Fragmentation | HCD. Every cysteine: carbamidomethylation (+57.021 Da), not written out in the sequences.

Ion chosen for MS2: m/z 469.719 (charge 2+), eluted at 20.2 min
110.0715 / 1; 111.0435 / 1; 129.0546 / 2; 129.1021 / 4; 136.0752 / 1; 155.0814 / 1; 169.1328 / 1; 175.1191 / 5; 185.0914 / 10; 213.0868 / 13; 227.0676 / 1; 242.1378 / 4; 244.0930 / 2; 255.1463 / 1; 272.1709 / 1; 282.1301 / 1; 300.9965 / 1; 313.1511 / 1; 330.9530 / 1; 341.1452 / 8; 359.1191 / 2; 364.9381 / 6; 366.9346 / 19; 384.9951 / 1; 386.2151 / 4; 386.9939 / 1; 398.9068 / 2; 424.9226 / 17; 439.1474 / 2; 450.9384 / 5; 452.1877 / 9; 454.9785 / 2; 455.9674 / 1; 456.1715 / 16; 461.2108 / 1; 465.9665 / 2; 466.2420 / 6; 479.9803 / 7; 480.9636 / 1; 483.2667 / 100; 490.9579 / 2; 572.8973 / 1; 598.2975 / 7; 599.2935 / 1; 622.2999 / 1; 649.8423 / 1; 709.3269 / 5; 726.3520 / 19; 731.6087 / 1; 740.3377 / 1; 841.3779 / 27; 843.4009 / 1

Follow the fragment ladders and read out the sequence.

Precursor m/z 469.719, charge 2+, neutral mass 937.423 Da.

We read the y series from the C-terminus, starting from water plus a proton (19.018):
y1 175.1191: +156.1013 = R
y2 272.1709: +97.0518 = P
y ion 386.2151: +114.0442 = maybe N, or G + G
y ion 483.2667: +97.0516 = P
y ion 598.2975: +115.0308 = D
y ion 726.3520: +128.0545 = Q
y ion 841.3779: +115.0259 = D
From the final y ion to the full peptide (MH+): 97.05 = P

With a proton (1.007) as the starting point, the b ladder from the N-terminus reads:
b2 213.0868: +212.0795 = a gap consistent with D + P
b3 341.1452: +128.0584 = Q
b4 456.1715: +115.0263 = D

So far the sequence reads PDQDP{114.0442}PR, with masses in place of the unread parts.

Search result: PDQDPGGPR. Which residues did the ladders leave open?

114.0442: GG, 114.043 by calculation
Calculated mass 937.425 Da; observed 937.423 Da.

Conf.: secure, 99%
Peak assignments:
y1 175.1191
y2 272.1709
y4 386.2151
y5 483.2667
y5^2 242.1378
y6 598.2975
y7 726.3520
y8 841.3779
b2 213.0868
b3 341.1452
b4 456.1715
y2-NH3 255.1463
y5-NH3 466.2420
y7-NH3 709.3269
b4-NH3 439.1474
a2 185.0914
a3 313.1511
parent-NH3^2 461.2108
int(PG) 155.0814
int(DQ) 244.0930
int(DQD) 359.1191